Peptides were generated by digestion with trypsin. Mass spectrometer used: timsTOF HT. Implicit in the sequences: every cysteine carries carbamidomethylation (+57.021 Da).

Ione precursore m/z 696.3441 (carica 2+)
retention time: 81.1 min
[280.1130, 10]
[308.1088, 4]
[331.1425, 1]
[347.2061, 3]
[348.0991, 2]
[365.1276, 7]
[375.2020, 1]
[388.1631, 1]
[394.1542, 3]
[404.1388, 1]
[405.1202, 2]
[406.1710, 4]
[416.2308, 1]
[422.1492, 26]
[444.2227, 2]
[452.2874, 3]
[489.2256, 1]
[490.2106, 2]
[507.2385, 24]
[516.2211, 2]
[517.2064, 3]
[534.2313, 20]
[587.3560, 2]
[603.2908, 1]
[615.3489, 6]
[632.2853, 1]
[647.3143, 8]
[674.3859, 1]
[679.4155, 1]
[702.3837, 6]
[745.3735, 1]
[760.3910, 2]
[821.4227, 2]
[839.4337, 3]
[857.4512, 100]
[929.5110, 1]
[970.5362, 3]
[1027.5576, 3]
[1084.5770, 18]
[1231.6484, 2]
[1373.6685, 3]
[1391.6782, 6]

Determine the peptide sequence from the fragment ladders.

The uncharged mass of the precursor at m/z 696.3441 (2+) is 1390.674 Da.

y ladder from the C-terminus, baseline water + proton = 19.018:
y 406.1710: +387.1532 = a gap of unknown composition
y 534.2313: +128.0603 = Q
y 647.3143: +113.0830 = L/I
y 857.4512: +210.1369 = a gap, perhaps L/I + P
y 970.5362: +113.0850 = L/I
y 1027.5576: +57.0214 = G
y 1084.5770: +57.0194 = G
y 1231.6484: +147.0714 = F
Interval from the last y ion to the full peptide (MH+): 160.03 = C(+57.02)

Reading the b ions from the N-terminus, with a proton (1.007) as the start:
b2 308.1088: +307.1015 = a gap, perhaps C(+57.02) + F
b3 365.1276: +57.0188 = G
b4 422.1492: +57.0216 = G
b6 632.2853: +210.1361 = a gap, perhaps L/I + P
b7 745.3735: +113.0882 = L/I

Across the two ladders, b 632.2853 to the complement of y 857.4512: 97.05 = P

So far the sequence reads CFGGLPLLQ<gap 387.1532>, with masses in place of the unread parts. Leu and Ile weigh the same, so both are written L.

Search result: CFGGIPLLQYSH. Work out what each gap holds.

387.1532 = YSH (calculated 387.154)
Whole peptide: calculated 1390.670 Da, measured 1390.674.

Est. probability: 99%
What each peak is:
mz,ion
280.1130,a2
308.1088,b2
365.1276,b3
375.2020,int FGGI
388.1631,y3-H2O
394.1542,a4
404.1388,b4-H2O
406.1710,y3
422.1492,b4
452.2874,int PLLQ
516.2211,y4-H2O
517.2064,y4-NH3
534.2313,y4
615.3489,int PLLQY
632.2853,b6
647.3143,y5
702.3837,int PLLQYS
745.3735,b7
839.4337,y7-H2O
857.4512,y7
970.5362,y8
1027.5576,y9
1084.5770,y10
1231.6484,y11
1391.6782,p